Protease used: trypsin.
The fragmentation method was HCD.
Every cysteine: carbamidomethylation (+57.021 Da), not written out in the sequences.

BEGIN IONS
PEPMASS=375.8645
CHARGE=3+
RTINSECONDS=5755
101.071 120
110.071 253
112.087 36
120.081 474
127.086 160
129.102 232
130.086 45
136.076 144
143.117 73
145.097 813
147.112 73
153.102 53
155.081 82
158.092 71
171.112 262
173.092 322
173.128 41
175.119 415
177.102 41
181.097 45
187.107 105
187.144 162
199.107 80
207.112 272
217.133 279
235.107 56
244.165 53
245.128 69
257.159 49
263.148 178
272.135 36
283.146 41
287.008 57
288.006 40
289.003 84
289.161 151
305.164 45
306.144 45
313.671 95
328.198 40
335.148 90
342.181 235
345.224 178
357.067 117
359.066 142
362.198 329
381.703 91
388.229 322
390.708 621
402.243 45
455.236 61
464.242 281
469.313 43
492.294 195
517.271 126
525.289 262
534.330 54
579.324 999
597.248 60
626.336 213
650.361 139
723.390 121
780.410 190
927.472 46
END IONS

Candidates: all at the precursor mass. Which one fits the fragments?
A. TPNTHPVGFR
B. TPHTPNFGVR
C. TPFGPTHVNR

Best fit: C

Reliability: very high
Peak labels: y1 (175.119), y2 (289.161), y3 (388.229), y4 (525.289), y4(2+) (263.148), y5 (626.336), y5(2+) (313.671), y6 (723.390), y6(2+) (362.198), y7 (780.410), y7(2+) (390.708), y8 (927.472), y8(2+) (464.242), y9(3+) (342.181), b2 (199.107), y1-NH3 (158.092), y2-NH3 (272.135), y7-H2O(2+) (381.703), y8-H2O(2+) (455.236), b2-H2O (181.097), a2 (171.112), internal GP-CO (127.086), internal GP (155.081), internal PF-CO (217.133), internal PF (245.128), imm(H) (110.071), imm(R-NH3) (112.087), imm(F) (120.081)